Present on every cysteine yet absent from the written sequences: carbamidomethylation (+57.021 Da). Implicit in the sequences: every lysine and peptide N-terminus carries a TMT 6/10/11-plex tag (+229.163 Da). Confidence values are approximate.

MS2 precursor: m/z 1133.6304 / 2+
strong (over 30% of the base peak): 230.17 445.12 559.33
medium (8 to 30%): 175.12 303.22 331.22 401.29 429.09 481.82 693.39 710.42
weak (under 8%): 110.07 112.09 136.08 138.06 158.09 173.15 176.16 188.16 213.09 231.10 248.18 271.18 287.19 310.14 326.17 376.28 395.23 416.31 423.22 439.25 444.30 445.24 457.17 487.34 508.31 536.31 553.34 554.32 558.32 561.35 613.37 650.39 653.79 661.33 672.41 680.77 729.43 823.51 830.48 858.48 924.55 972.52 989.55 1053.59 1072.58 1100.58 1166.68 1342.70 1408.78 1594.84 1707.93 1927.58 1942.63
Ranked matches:
#1 TLDLGENQLETLPPDLLR (99%)
Mods: only the fixed ones
Chemical formula: C97[13C]4H169N24[15N]O33
Theoretical neutral mass: 2265.2419 Da
Matched intensity: 57%
Cleavages seen: 15 of 17
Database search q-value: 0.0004
Protein: Leucine-rich alpha-2-glycoprotein (LRG1, P02750)
Observed mass: 2265.246 Da
Peaks accounted for: {"175.12": "y1", "401.29": "y3", "613.37": "y5", "710.42": "y6", "823.51": "y7", "924.55": "y8", "1053.59": "y9", "1166.68": "y10", "1408.78": "y12", "1594.84": "y14", "1707.93": "y15", "331.22": "b1", "444.30": "b2", "559.33": "b3", "672.41": "b4", "729.43": "b5", "858.48": "b6", "972.52": "b7", "1100.58": "b8", "1342.70": "b10", "158.09": "y1-NH3", "271.18": "y2-NH3", "693.39": "y6-NH3", "303.22": "a1", "416.31": "a2", "830.48": "a6", "1072.58": "a8", "213.09": "internal PD", "231.10": "internal ET", "310.14": "internal PPD", "326.17": "internal PDL", "423.22": "internal LPPD", "439.25": "internal PDLL", "536.31": "internal PPDLL", "112.09": "imm R-NH3", "230.17": "tag ion"}

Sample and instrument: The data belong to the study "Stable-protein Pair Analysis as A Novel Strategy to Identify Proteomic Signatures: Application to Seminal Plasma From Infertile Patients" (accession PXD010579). The sample was taken from Homo sapiens. For digestion, trypsin was used. The mass spectrometer used was LTQ Orbitrap Velos, with HCD as the fragmentation method.